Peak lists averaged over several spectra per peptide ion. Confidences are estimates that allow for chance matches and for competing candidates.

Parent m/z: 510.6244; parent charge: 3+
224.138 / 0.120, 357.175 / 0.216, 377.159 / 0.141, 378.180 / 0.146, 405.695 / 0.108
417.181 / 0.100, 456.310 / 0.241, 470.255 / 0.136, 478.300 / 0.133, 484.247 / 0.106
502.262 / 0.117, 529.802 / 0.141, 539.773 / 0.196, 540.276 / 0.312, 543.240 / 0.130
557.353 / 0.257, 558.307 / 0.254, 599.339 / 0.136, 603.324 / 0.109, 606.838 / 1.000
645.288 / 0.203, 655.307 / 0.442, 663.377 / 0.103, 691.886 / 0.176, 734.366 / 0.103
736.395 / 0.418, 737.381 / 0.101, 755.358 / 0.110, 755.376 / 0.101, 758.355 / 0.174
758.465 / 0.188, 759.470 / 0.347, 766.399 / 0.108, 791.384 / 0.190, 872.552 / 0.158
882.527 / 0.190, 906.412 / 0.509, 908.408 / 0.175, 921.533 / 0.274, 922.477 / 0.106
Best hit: FGLPGHNHLTPIVK (99%)
Chemical formula: C72H112N20O17
Calculated mass: 1528.8514 Da
Intensity explained: 31%
Bonds covered: 8 of 13
Order not shown by the fragments: N7-L9, P11-K14
Peak assignments: 456.310 is y(4), 557.353 is y(5), 921.533 is y(8), 529.802 is y(9)++, 558.307 is y(10)++, 606.838 is y(11)++, 663.377 is y(12)++, 691.886 is y(13)++, 543.240 is internal PGHNH

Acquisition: The sample analysed here came from Zea mays. Ions fragmented via CID.